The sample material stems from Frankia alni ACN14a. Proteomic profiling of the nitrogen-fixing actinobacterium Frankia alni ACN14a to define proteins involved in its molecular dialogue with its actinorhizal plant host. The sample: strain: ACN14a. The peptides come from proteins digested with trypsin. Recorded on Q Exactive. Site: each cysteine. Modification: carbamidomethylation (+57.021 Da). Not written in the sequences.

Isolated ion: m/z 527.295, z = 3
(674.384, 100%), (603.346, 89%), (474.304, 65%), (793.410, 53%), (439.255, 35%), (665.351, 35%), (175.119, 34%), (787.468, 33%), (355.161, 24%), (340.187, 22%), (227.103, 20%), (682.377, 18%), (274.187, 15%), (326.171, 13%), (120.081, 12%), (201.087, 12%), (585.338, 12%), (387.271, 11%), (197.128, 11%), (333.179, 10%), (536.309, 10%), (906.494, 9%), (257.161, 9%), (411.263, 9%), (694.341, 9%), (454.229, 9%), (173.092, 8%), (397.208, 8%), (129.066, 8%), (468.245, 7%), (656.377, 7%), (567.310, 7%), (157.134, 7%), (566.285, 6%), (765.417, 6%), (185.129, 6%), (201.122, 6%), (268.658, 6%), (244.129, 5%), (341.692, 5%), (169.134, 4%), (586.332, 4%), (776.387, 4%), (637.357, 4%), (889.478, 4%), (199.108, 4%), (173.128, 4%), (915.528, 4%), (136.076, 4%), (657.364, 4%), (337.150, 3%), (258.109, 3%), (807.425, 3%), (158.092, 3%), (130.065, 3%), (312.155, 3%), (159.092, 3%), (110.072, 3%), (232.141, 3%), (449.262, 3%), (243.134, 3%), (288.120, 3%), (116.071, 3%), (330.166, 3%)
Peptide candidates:
1. VPELPEQLAESLVR (good, 90%)
2. PVELPEQLAESLVR (speculative, 5%)
Mods: none; Formula: C70H118N18O23; Calculated mass: 1578.8617 Da; Source protein: AAA+ ATPase domain-containing protein (FRAAL1932, Q0RPF1); Organism: Frankia alni; Neutral mass: 1578.863 Da
Ions assigned (best match): 157.134: internal LA-28; 158.092: y1-17; 169.134: a2; 173.092: internal AE-28; 173.128: internal SL-28; 175.119: y1; 185.129: internal LA; 197.128: b2; 199.108: internal PE-28; 201.087: internal AE; 201.122: internal SL; 227.103: internal PE; 243.134: internal EL; 257.161: y2-17; 258.109: internal EQ; 274.187: y2; 288.120: internal AES; 312.155: internal ESL-18; 326.171: b3; 330.166: internal ESL; 337.150: internal PEQ-18; 340.187: internal PEL; 355.161: internal PEQ; 387.271: y3; 411.263: a4; 439.255: b4; 449.262: y8-18(2+); 468.245: internal LPEQ; 474.304: y4; 536.309: b5; 566.285: internal PELPE; 585.338: y5-18; 603.346: y5; 637.357: a6; 656.377: y6-18; 665.351: b6; 674.384: y6; 694.341: internal PELPEQ; 765.417: a7; 776.387: b7-17; 787.468: y7; 793.410: b7; 906.494: b8; 915.528: y8